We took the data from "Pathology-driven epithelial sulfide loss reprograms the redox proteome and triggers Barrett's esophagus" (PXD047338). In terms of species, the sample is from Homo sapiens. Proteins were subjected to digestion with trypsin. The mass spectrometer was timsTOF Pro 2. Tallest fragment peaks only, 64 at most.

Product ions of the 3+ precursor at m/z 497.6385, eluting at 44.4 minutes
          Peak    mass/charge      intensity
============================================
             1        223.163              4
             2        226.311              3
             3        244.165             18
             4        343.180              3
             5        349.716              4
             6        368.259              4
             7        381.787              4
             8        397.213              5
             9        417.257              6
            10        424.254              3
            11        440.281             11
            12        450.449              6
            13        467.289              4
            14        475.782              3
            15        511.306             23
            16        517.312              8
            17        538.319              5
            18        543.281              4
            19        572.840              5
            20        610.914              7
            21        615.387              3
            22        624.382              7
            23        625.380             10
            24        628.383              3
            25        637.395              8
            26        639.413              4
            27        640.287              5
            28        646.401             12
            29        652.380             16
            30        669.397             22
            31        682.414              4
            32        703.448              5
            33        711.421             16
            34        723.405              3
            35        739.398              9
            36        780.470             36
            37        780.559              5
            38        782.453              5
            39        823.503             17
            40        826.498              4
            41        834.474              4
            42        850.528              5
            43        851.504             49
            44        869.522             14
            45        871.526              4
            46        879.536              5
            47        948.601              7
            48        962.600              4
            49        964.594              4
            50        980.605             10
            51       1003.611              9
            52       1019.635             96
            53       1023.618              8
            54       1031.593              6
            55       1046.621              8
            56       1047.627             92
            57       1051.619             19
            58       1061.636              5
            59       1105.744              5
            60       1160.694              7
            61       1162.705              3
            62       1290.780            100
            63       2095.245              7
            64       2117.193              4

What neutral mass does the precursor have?
Neutral mass: 1489.894 Da; formula: (m/z − 1.00728) × 3.

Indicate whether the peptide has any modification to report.
Nope.

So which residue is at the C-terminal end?
K, that is, lysine.

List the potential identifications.
SIGERPVLKAPVPK
Estimated probability: 99%
Runners-up: none

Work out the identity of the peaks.
244.17: y2, 440.28: y4, 517.31: b10-H2O(2+), 543.28: b5, 624.38: b12(2+), 637.40: y12-NH3(2+), 639.41: y6, 739.40: b7, 834.47: b8-H2O, 948.60: y9, 980.61: b9, 1023.62: a10, 1051.62: b10, 1290.78: y12

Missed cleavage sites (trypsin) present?
The peptide has 1, after K9.

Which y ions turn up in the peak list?
y2, y4, y6, y9 and y12.